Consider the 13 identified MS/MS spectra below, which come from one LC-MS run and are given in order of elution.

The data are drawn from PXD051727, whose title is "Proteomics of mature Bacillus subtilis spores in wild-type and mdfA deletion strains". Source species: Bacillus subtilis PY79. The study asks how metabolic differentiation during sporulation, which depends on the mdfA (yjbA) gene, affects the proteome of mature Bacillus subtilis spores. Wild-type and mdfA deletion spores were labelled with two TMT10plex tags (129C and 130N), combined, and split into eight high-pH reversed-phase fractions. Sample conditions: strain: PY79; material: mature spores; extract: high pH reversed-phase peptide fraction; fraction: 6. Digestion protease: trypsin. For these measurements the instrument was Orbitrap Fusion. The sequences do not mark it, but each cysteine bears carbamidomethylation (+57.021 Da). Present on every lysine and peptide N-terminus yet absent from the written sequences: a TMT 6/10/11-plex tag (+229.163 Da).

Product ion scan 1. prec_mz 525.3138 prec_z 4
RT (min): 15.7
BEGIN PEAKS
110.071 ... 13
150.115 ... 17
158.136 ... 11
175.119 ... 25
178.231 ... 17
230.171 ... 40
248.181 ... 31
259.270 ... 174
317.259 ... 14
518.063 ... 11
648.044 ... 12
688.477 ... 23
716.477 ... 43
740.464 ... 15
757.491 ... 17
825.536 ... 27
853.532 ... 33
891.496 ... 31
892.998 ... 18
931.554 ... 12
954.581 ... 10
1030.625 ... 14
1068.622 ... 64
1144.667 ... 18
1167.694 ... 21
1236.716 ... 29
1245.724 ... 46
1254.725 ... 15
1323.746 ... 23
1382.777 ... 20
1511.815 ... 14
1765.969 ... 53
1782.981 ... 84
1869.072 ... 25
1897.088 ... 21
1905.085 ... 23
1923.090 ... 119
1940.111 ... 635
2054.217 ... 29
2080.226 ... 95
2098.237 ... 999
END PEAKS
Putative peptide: KEHTNVSSPQKR, almost certain
Annotated peaks: 110.071 (H immonium) | 175.119 (y1) | 230.171 (whole tag) | 688.477 (a2) | 716.477 (b2) | 740.464 (y4-NH3) | 757.491 (y4) | 825.536 (a3) | 853.532 (b3) | 931.554 (y6) | 954.581 (b4) | 1030.625 (y7) | 1068.622 (b5) | 1144.667 (y8) | 1167.694 (b6) | 1236.716 (b7-H2O) | 1245.724 (y9) | 1254.725 (b7) | 1323.746 (b8-H2O) | 1382.777 (y10) | 1511.815 (y11) | 2098.237 (parent)

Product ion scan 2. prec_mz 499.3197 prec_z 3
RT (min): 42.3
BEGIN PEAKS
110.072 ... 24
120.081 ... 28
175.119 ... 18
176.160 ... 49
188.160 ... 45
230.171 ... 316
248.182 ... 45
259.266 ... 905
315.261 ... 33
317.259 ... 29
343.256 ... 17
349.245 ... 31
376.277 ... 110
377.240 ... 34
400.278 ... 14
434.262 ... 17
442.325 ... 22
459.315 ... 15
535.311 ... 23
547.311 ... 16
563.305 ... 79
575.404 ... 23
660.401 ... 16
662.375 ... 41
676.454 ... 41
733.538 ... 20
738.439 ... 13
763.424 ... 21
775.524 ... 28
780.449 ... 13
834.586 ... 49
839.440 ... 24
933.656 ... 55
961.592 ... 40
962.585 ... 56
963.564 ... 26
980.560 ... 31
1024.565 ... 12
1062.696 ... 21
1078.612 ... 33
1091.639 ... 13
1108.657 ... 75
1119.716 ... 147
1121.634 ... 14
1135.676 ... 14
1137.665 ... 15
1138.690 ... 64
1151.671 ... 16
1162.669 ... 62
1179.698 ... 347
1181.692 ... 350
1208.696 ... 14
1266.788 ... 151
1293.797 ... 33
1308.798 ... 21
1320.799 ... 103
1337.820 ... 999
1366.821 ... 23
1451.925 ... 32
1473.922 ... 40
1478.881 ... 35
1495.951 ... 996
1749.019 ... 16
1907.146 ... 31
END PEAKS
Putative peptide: FGEVTKK, highly likely
Annotated peaks: 120.081 (F immonium) | 230.171 (whole tag) | 349.245 (a1) | 376.277 (y1) | 377.240 (b1) | 434.262 (b2) | 535.311 (a3) | 563.305 (b3) | 662.375 (b4) | 733.538 (y2) | 763.424 (b5) | 834.586 (y3) | 933.656 (y4) | 1062.696 (y5) | 1119.716 (y6) | 1495.951 (parent)

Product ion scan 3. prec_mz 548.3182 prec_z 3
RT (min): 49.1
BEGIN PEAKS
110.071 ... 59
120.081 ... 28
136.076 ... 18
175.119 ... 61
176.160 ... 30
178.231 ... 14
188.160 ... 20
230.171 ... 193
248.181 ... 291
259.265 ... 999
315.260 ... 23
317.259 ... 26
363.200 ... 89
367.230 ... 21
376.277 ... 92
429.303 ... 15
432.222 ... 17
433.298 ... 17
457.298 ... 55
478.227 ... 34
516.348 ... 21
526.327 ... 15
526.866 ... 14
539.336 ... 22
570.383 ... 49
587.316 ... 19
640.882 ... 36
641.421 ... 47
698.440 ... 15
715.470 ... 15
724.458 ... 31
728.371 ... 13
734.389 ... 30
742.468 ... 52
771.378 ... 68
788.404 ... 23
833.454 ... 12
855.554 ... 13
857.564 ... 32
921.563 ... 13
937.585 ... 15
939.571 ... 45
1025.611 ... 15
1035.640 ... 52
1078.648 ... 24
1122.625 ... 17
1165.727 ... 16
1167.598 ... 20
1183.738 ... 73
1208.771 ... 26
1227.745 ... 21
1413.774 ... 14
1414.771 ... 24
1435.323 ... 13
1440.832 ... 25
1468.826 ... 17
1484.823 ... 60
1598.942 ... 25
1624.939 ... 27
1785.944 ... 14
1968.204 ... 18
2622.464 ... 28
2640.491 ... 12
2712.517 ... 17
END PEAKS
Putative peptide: GGLIATLPGRDTSR, almost certain
Annotated peaks: 175.119 (y1) | 230.171 (whole tag) | 363.200 (y3) | 429.303 (a3) | 457.298 (b3) | 478.227 (y4) | 570.383 (b4) | 640.882 (b11²⁺) | 641.421 (b5) | 724.458 (b6-H2O) | 742.468 (b6) | 771.378 (y7-NH3) | 788.404 (y7) | 855.554 (b7) | 1165.727 (b10) | 1468.826 (b13)

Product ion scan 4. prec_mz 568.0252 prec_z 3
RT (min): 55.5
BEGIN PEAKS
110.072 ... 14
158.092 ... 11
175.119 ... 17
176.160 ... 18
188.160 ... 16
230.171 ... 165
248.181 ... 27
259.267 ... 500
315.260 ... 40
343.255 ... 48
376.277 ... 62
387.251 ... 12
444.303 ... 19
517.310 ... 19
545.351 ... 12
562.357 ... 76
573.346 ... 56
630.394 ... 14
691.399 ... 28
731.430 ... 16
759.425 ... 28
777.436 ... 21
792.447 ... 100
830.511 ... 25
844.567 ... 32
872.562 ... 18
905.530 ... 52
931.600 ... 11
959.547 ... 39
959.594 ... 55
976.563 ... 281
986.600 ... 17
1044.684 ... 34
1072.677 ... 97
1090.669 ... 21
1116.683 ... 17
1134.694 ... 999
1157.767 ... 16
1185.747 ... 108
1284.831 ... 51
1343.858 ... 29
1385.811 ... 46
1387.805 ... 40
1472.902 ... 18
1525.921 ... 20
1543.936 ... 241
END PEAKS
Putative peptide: EKGVSLIVVGSR, almost certain
Annotated peaks: 158.092 (y1-NH3) | 175.119 (y1) | 230.171 (whole tag) | 387.251 (b3²⁺) | 517.310 (y5) | 562.357 (parent-NH3³⁺) | 630.394 (y6) | 830.511 (y8) | 844.567 (a4) | 872.562 (b4) | 931.600 (a5) | 959.594 (b5) | 986.600 (y10) | 1044.684 (a6) | 1072.677 (b6) | 1284.831 (b8) | 1343.858 (y11)

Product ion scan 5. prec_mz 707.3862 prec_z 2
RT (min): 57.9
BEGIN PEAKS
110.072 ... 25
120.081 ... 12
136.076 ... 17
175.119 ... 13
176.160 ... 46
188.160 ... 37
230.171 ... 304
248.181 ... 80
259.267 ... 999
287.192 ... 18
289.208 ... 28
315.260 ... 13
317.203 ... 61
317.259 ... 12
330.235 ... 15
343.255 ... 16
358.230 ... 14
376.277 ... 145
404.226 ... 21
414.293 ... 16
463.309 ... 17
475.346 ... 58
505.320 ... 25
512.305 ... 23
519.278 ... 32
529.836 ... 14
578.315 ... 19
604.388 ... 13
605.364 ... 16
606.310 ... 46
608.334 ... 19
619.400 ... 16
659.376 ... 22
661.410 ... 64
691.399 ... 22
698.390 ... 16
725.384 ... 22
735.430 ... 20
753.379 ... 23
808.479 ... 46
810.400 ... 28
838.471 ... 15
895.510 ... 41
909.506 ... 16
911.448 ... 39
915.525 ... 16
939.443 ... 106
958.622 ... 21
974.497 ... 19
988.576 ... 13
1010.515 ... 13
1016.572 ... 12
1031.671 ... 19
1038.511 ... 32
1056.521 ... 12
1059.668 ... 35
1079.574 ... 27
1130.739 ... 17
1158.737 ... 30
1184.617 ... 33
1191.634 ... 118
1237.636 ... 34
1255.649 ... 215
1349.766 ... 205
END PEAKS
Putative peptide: GAM[+15.9949]AFWEK, highly likely
Annotated peaks: 120.081 (F immonium) | 230.171 (whole tag) | 287.192 (b1) | 330.235 (a2) | 358.230 (b2) | 376.277 (y1) | 505.320 (y2) | 512.305 (b4-CH4SO) | 659.376 (b5-CH4SO) | 691.399 (y3) | 838.471 (y4) | 909.506 (y5) | 974.497 (b7-CH4SO)

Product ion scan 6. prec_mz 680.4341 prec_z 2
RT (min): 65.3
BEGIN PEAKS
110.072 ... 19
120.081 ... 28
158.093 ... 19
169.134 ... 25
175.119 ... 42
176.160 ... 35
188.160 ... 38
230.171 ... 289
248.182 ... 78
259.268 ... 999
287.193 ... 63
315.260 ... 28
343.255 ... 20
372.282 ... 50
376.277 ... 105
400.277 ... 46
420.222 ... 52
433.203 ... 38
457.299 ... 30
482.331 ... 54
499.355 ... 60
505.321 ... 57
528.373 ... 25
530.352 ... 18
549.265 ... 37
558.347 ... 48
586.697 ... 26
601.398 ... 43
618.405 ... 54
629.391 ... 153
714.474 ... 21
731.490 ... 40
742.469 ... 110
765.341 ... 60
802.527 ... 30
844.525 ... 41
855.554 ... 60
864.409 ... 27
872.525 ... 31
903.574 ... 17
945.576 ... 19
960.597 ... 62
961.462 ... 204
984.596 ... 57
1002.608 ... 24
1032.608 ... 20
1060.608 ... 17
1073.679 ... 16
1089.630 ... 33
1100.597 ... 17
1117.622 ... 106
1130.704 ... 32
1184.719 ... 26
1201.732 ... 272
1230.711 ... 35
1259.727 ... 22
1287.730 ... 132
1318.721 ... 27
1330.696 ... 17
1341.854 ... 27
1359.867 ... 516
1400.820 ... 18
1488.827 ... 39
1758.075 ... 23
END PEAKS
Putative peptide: GIGTALLEK, almost certain
Annotated peaks: 230.171 (whole tag) | 287.193 (b1) | 372.282 (a2) | 376.277 (y1) | 400.277 (b2) | 457.299 (b3) | 505.321 (y2) | 530.352 (a4) | 558.347 (b4) | 618.405 (y3) | 629.391 (b5) | 714.474 (a6) | 731.490 (y4) | 742.469 (b6) | 802.527 (y5) | 855.554 (b7) | 903.574 (y6) | 960.597 (y7) | 984.596 (b8) | 1073.679 (y8) | 1359.867 (parent)
Likely co-fragmented peptide: IRFPETSGIGIKPVSEEGTSR, charge 4, m/z 680.38; its peaks: 175.119 (y1) | 420.222 (y4) | 499.355 (b2) | 549.265 (y5) | 765.341 (y7) | 864.409 (y8) | 872.525 (b5) | 961.462 (y9) | 1060.608 (b7) | 1117.622 (b8) | 1230.711 (b9) | 1287.730 (b10) | 1318.721 (y10) | 1400.820 (b11) | 1488.827 (y12) | 1758.075 (b12)

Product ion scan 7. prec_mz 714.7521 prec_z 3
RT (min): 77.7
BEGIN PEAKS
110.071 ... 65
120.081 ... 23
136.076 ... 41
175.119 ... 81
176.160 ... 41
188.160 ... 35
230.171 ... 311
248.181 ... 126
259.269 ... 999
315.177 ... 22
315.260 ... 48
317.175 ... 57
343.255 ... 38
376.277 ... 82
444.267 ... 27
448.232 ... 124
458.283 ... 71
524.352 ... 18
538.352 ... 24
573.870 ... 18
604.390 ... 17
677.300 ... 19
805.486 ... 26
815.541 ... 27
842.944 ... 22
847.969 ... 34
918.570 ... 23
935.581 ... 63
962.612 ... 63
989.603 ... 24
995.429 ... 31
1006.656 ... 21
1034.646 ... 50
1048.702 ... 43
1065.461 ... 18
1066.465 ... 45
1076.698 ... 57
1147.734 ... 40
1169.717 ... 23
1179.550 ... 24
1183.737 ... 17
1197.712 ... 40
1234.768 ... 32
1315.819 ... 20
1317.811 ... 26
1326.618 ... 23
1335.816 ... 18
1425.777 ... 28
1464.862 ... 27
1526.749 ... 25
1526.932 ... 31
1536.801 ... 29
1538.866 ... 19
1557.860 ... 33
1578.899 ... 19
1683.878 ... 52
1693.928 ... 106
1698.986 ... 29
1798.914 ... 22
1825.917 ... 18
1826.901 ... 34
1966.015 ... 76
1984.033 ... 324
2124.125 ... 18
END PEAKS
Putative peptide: VDGDKFSAFIVEK, highly likely
Annotated peaks: 120.081 (F immonium) | 230.171 (whole tag) | 376.277 (y1) | 444.267 (b2) | 604.390 (y3) | 935.581 (y6) | 1425.777 (b9) | 1526.932 (y9) | 1538.866 (b10) | 1698.986 (y11)
Likely co-fragmented peptide: IDKFLASTENDWSR, charge 3, m/z 714.05; its peaks: 175.119 (y1) | 448.232 (y3) | 458.283 (b2) | 677.300 (y5) | 815.541 (b3) | 962.612 (b4) | 1065.461 (y9)

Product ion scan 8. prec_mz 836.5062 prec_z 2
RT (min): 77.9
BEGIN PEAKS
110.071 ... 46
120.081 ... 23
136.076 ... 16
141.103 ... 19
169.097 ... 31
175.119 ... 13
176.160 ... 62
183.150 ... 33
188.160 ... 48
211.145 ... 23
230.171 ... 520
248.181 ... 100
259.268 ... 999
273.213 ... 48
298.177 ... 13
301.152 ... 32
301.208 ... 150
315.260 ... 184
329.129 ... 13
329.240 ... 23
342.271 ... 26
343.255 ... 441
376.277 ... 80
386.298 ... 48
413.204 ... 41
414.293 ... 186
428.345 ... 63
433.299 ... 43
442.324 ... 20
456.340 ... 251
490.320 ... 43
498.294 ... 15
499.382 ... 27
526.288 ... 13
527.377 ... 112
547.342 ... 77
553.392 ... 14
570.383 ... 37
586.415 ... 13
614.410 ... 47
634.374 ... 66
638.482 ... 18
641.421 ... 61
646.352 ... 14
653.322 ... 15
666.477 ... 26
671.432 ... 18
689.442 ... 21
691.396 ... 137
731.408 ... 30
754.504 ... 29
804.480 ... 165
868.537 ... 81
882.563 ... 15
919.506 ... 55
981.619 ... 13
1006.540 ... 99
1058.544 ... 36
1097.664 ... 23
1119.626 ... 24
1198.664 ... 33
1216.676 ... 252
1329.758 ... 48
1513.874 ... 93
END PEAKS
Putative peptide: LLPLSDLGSGGGK, almost certain
Annotated peaks: 183.150 (internal LP-CO) | 211.145 (internal LP) | 230.171 (whole tag) | 298.177 (internal PLS) | 315.260 (a1) | 343.255 (b1) | 376.277 (y1) | 413.204 (internal PLSD) | 428.345 (a2) | 433.299 (y2) | 456.340 (b2) | 490.320 (y3) | 526.288 (internal PLSDL) | 547.342 (y4) | 553.392 (b3) | 634.374 (y5) | 638.482 (a4) | 666.477 (b4) | 691.396 (y6) | 804.480 (y7) | 868.537 (b6) | 919.506 (y8) | 981.619 (b7) | 1006.540 (y9) | 1119.626 (y10) | 1198.664 (y11-H2O) | 1216.676 (y11) | 1329.758 (y12)

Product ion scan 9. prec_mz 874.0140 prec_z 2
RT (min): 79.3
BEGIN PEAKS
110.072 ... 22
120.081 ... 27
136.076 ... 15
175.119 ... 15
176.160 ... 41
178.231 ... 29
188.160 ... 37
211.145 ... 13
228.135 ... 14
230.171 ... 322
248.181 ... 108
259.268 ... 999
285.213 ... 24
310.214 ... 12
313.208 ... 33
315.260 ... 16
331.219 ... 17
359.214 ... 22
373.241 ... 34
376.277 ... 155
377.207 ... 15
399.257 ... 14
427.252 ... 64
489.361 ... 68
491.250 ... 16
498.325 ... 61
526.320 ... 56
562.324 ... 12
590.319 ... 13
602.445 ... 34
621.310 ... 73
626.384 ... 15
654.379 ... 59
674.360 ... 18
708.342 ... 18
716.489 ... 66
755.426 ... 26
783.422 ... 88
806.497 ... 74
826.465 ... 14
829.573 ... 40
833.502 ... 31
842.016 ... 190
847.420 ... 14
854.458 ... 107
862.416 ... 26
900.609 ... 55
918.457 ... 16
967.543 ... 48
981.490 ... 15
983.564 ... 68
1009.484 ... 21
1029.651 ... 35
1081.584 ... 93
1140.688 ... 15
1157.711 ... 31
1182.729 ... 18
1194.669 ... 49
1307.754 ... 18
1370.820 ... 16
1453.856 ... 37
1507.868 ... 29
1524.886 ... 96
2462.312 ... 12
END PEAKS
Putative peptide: M[+15.9949]NVQEALNLLK, almost certain
Annotated peaks: 230.171 (whole tag) | 376.277 (y1) | 377.207 (b1) | 427.252 (b2-CH4SO) | 489.361 (y2) | 491.250 (b2) | 526.320 (b3-CH4SO) | 562.324 (a3) | 590.319 (b3) | 602.445 (y3) | 654.379 (b4-CH4SO) | 716.489 (y4) | 783.422 (b5-CH4SO) | 829.573 (y5) | 842.016 (parent-CH4SO²⁺) | 847.420 (b5) | 854.458 (b6-CH4SO) | 900.609 (y6) | 918.457 (b6) | 967.543 (b7-CH4SO) | 1029.651 (y7) | 1081.584 (b8-CH4SO) | 1140.688 (y8-NH3) | 1157.711 (y8) | 1194.669 (b9-CH4SO) | 1307.754 (b10-CH4SO) | 1370.820 (y10)
Likely co-fragmented peptide: EFDSPGFITGKPLVLGGSQGR, charge 3, m/z 874.16; its peaks: 175.119 (y1) | 621.310 (b3) | 674.360 (y7) | 708.342 (b4) | 862.416 (b6) | 983.564 (y10) | 1009.484 (b7)

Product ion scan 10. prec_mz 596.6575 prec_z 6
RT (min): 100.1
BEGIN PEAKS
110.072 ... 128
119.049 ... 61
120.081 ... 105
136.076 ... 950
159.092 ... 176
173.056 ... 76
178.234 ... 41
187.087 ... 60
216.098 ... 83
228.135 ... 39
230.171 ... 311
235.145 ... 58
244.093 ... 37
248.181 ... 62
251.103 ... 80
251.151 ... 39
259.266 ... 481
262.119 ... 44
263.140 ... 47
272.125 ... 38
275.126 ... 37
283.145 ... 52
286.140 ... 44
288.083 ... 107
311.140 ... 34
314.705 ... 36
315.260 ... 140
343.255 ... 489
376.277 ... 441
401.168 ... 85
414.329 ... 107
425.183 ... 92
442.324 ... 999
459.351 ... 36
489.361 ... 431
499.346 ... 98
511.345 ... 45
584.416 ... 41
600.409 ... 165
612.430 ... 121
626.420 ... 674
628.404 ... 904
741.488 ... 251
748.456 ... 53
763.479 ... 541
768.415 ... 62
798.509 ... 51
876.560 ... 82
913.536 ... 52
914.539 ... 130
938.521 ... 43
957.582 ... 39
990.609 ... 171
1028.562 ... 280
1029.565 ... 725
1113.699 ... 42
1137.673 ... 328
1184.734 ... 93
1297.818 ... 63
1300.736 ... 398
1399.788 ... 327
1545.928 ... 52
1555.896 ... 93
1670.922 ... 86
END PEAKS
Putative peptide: LVWLGDDYAALNTNEDGVVYFNIHHIK, highly likely
Annotated peaks: 110.072 (H immonium) | 120.081 (F immonium) | 136.076 (Y immonium) | 159.092 (W immonium) | 173.056 (internal GD) | 216.098 (internal NT) | 228.135 (internal LN) | 230.171 (whole tag) | 235.145 (internal VY-CO) | 244.093 (internal NE) | 251.151 (internal IH) | 262.119 (internal FN) | 263.140 (internal VY) | 272.125 (internal DGV) | 275.126 (internal HH) | 283.145 (internal YF-CO) | 286.140 (internal LGD) | 288.083 (internal GDD) | 311.140 (internal YF) | 315.260 (a1) | 343.255 (b1) | 376.277 (y1) | 401.168 (internal LGDD) | 414.329 (a2) | 425.183 (internal YFN) | 442.324 (b2) | 489.361 (y2) | 600.409 (a3) | 626.420 (y3) | 628.404 (b3) | 741.488 (b4) | 763.479 (y4) | 798.509 (b5) | 876.560 (y5) | 913.536 (b6) | 990.609 (y6) | 1028.562 (b7) | 1137.673 (y7) | 1300.736 (y8) | 1555.896 (y11) | 1670.922 (y12)

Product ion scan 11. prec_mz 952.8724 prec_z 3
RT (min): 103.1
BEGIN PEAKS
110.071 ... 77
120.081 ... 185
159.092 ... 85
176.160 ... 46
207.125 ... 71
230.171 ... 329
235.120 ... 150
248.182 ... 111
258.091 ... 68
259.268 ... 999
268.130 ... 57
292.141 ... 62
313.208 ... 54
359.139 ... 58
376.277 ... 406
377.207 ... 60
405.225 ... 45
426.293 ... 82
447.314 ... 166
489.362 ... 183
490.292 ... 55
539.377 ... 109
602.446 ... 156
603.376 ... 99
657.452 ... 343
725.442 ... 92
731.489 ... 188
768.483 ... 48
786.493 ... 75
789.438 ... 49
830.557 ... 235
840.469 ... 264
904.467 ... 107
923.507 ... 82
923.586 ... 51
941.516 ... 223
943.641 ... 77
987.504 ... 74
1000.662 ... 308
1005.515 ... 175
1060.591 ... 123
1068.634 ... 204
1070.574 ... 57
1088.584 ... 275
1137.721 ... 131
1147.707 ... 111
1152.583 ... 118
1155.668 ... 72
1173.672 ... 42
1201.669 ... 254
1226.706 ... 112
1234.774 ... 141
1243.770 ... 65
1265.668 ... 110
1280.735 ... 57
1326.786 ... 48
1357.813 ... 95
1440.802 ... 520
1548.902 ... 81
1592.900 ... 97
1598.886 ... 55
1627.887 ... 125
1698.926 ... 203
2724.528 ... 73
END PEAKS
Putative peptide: RVAILGGGDSAVDWALM[+15.9949]LEPIAK, highly likely
Annotated peaks: 159.092 (W immonium) | 230.171 (whole tag) | 376.277 (y1) | 447.314 (y2) | 657.452 (y4) | 768.483 (y5-H2O) | 786.493 (y5) | 1068.634 (b9) | 1155.668 (b10) | 1226.706 (b11) | 1440.802 (b13)
Likely co-fragmented peptide: M[+15.9949]LLGEDTFLPCTPHGIVELLK, charge 3, m/z 953.19; its peaks: 489.362 (y2) | 490.292 (b2) | 602.446 (y3) | 603.376 (b3) | 731.489 (y4) | 789.438 (b5) | 830.557 (y5) | 904.467 (b6) | 943.641 (y6) | 1000.662 (y7) | 1005.515 (b7) | 1137.721 (y8) | 1152.583 (b8) | 1234.774 (y9) | 1265.668 (b9) | 1592.900 (y12)

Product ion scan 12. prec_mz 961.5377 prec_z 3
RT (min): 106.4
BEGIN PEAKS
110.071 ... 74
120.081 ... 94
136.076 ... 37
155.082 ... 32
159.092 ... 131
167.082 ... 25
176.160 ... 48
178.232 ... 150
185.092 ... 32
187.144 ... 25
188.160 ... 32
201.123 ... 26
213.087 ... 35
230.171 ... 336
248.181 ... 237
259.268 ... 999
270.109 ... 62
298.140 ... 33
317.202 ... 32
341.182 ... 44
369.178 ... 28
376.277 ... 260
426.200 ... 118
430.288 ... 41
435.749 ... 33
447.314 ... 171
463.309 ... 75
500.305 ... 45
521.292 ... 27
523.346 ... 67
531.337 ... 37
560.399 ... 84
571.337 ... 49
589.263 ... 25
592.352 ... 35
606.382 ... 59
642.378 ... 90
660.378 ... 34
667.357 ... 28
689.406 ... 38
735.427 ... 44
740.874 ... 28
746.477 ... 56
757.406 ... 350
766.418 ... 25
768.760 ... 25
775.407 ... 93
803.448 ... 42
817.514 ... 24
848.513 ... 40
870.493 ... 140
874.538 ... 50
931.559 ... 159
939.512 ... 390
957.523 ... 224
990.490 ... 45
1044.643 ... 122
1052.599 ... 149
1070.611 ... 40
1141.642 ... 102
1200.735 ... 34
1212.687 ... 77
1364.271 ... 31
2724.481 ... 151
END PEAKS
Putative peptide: AAQAADISIAALGNDAGVIGGAWIAK, highly likely
Annotated peaks: 159.092 (W immonium) | 201.123 (internal IS) | 230.171 (whole tag) | 376.277 (y1) | 430.288 (y2-NH3) | 447.314 (y2) | 500.305 (b3) | 560.399 (y3) | 571.337 (b4) | 592.352 (y10-NH3²⁺) | 642.378 (b5) | 746.477 (y4) | 757.406 (b6) | 817.514 (y5) | 870.493 (b7) | 874.538 (y6) | 931.559 (y7) | 939.512 (b8-H2O) | 957.523 (b8) | 1044.643 (y8) | 1052.599 (b9-H2O) | 1070.611 (b9) | 1141.642 (b10) | 1200.735 (y10) | 1212.687 (b11)

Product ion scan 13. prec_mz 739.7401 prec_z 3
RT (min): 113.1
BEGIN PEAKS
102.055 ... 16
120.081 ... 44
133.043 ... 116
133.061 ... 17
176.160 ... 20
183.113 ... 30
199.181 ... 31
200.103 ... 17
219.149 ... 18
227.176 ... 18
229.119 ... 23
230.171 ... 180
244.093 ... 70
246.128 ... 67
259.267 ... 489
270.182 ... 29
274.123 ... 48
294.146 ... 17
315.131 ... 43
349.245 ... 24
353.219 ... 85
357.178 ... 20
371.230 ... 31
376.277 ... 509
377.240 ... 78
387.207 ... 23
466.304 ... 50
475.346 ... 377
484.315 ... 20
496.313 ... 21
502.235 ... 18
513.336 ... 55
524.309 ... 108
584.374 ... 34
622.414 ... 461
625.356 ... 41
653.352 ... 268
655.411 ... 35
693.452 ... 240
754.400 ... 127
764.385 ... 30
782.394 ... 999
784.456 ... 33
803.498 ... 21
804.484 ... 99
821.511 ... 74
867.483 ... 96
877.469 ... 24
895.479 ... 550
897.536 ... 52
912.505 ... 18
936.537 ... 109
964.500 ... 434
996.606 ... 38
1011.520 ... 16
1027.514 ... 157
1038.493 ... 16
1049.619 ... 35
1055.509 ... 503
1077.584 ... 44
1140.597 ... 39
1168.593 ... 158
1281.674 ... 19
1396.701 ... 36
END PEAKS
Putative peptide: FFEEICLLDQAFVK, almost certain
Annotated peaks: 102.055 (E immonium) | 120.081 (F immonium) | 133.043 (C(cam) immonium) | 199.181 (internal LL-CO) | 200.103 (internal QA) | 227.176 (internal LL) | 229.119 (internal LD) | 230.171 (whole tag) | 244.093 (internal DQ) | 246.128 (internal IC-CO) | 274.123 (internal IC) | 315.131 (internal DQA) | 349.245 (a1) | 357.178 (internal LDQ) | 376.277 (y1) | 377.240 (b1) | 387.207 (internal ICL) | 475.346 (y2) | 496.313 (a2) | 502.235 (internal CLLD) | 524.309 (b2) | 622.414 (y3) | 625.356 (a3) | 653.352 (b3) | 693.452 (y4) | 754.400 (a4) | 764.385 (b4-H2O) | 782.394 (b4) | 804.484 (y5-NH3) | 821.511 (y5) | 867.483 (a5) | 877.469 (b5-H2O) | 895.479 (b5) | 936.537 (y6) | 1027.514 (a6) | 1049.619 (y7) | 1055.509 (b6) | 1140.597 (a7) | 1168.593 (b7) | 1281.674 (b8) | 1396.701 (b9)